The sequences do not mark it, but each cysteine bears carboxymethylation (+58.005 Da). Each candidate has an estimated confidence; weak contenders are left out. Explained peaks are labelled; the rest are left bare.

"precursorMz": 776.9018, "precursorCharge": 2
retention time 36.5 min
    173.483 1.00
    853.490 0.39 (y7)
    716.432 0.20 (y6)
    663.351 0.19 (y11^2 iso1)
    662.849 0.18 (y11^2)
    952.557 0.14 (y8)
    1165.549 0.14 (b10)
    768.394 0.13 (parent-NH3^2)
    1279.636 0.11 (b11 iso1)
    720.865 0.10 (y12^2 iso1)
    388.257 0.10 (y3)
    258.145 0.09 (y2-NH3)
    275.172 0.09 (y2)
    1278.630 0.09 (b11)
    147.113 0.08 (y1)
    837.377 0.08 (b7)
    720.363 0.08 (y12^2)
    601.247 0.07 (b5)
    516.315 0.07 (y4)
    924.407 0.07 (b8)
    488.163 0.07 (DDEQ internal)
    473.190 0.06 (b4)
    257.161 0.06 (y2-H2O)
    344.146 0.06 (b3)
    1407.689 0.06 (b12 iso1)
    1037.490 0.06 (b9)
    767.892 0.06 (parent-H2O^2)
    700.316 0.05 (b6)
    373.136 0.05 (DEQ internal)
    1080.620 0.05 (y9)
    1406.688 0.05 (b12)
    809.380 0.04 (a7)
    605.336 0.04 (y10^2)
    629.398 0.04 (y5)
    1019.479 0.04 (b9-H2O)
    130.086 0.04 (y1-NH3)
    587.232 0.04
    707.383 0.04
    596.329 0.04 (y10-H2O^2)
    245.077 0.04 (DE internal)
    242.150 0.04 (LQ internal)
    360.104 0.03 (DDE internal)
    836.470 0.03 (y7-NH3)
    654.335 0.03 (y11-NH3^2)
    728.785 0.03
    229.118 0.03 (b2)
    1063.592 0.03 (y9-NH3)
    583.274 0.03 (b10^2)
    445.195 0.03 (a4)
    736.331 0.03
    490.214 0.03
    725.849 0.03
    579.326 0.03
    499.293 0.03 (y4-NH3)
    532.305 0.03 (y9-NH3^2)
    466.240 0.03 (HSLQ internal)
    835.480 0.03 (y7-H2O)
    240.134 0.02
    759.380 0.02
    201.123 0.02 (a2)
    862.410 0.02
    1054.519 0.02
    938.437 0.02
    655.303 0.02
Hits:
1. IDDEQVHSLQLQK: almost certain, 99%
Modified residues: none; Formula: C66H109N19O24; Precursor mass error: -0.2 ppm; Intensity explained: 73%; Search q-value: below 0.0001; Measured neutral mass: 1551.789 Da; Order not fixed by the main ion series: none

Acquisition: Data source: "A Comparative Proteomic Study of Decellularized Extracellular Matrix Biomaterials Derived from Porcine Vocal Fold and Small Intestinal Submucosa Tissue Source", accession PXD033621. Species sampled: Sus scrofa. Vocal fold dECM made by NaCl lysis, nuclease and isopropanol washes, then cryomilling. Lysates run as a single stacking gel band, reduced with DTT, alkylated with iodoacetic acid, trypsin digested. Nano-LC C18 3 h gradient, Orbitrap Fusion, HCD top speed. Sample conditions: material: vocal fold; treatment: native (not decellularized). The proteins underwent trypsin digestion. Instrument | Orbitrap Fusion.